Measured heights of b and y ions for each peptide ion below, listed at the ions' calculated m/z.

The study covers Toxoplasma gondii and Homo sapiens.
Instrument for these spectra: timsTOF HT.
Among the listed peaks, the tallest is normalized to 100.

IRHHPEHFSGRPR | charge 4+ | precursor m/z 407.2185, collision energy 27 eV
270.19/72(b2+) 272.17/100(y2+) 407.25/64(b3+) 428.27/52(y3+) 428.73/43(y7++) 485.29/67(y4+) 493.25/100(y8++) 541.78/97(y9++)
544.31/41(b4+) 572.33/60(y5+) 719.39/52(y6+) 1082.55/67(y9+)

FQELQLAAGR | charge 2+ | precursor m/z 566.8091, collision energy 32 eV
374.21/98(y4+) 487.30/83(y5+) 615.36/100(y6+) 728.44/79(y7+) 857.48/88(y8+)

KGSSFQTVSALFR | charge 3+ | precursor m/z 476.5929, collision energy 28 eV
322.19/79(y2+) 435.27/61(y3+) 506.31/59(y4+) 507.26/82(b5+) 593.34/100(y5+) 635.31/41(b6+) 692.41/50(y6+) 736.36/71(b7+)
793.46/70(y7+) 835.43/59(b8+)

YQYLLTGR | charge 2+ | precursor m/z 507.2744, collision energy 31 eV
292.13/33(b2+) 333.19/33(y3+) 446.27/46(y4+) 559.36/75(y5+) 722.42/100(y6+) 850.48/38(y7+)